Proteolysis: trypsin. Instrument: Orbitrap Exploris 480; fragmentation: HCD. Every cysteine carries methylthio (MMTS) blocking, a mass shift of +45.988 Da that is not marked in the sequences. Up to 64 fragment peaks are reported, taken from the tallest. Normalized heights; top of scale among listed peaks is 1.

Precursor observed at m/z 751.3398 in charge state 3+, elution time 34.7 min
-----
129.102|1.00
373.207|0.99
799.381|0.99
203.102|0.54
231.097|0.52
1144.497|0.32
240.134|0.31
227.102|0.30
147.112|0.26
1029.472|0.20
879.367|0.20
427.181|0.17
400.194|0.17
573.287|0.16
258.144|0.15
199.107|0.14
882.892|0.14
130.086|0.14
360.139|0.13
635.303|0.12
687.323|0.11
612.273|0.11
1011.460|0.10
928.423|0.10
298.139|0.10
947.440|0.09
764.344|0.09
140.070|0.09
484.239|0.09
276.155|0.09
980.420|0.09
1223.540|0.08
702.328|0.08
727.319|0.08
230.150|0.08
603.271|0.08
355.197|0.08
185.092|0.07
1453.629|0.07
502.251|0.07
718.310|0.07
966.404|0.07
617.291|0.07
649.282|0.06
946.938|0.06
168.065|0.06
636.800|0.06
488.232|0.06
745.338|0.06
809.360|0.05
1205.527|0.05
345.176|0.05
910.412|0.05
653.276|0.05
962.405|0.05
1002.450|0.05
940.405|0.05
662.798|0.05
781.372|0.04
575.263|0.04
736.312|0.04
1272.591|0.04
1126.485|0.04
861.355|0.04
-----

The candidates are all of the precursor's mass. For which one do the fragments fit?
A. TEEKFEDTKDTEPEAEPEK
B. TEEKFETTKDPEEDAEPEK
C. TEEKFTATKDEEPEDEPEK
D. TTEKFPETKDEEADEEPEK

A fits best.

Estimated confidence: firm, 99%
Peak annotations:
129.10 → y1-H2O
130.09 → y1-NH3
147.11 → y1
199.11 → int. EP-CO
203.10 → a2
227.10 → int. EP
230.15 → int. TK
231.10 → b2
258.14 → y2-H2O
276.16 → y2
298.14 → int. PEA
345.18 → int. DTK
355.20 → y3-H2O
360.14 → b3
373.21 → y3
400.19 → y7^2+
427.18 → int. EPEA
484.24 → y4-H2O
488.23 → b4
502.25 → y4
573.29 → y5
603.27 → b10-H2O^2+
612.27 → b10^2+
617.29 → b5-H2O
635.30 → b5
636.80 → y11^2+
653.28 → int. PEAEPE
662.80 → b11^2+
687.32 → y12^2+
702.33 → y6
718.31 → b12-H2O^2+
727.32 → b12^2+
745.34 → p-H2O^3+
764.34 → b6
781.37 → y7-H2O
799.38 → y7
809.36 → y14^2+
861.36 → b7-H2O
879.37 → b7
882.89 → y15^2+
910.41 → y8-H2O
928.42 → y8
940.41 → b16^2+
946.94 → y16^2+
947.44 → y16^2+ isotope
962.41 → b8-H2O
980.42 → b8
1002.45 → y17-H2O^2+
1011.46 → y17^2+
1029.47 → y9
1126.49 → y10-H2O
1144.50 → y10
1205.53 → b10-H2O
1223.54 → b10
1272.59 → y11
1453.63 → b12